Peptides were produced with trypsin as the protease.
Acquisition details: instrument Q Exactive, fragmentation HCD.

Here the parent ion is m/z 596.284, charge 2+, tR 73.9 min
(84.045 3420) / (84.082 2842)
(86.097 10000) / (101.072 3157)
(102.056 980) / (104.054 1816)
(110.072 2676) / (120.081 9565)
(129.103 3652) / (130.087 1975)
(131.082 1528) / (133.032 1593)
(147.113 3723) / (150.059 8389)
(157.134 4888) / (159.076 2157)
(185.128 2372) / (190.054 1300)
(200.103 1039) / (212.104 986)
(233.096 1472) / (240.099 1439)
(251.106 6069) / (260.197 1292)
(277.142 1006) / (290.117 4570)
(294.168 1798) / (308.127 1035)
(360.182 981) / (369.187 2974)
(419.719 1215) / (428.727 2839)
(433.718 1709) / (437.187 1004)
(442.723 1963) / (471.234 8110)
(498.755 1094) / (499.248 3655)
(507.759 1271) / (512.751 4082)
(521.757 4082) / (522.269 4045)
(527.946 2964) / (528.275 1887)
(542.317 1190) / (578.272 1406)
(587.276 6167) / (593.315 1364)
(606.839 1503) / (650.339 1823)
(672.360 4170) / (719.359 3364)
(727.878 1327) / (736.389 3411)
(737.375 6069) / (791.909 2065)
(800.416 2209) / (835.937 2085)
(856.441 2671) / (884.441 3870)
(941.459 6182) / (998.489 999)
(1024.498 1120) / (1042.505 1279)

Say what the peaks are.
150.059 is y1 +M | 251.106 is y2 +T | 308.127 is y3 +G | 294.168 is b2 +HR | 593.315 is b5 +LDA | 650.339 is b6 +G | 737.375 is b7 +S | 369.187 is b7^2+ | 884.441 is b8 +F | 442.723 is b8^2+ | 941.459 is b9 +G | 471.234 is b9^2+ | 1042.505 is b10 +T | 521.757 is b10^2+ | 233.096 is y2-H2O | 290.117 is y3-H2O | 437.187 is y4-H2O | 277.142 is b2-NH3 | 719.359 is b7-H2O | 360.182 is b7-H2O^2+ | 433.718 is b8-H2O^2+ | 1024.498 is b10-H2O | 512.751 is b10-H2O^2+ | 856.441 is a8 | 587.276 is p-H2O^2+ | 131.082 is internal-GT-CO | 159.076 is internal-GT | 86.097 is L/I immonium | 104.054 is M immonium | 110.072 is H immonium | 120.081 is F immonium

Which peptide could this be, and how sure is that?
{"HRLDAGSFGTM": "secure, 99%"}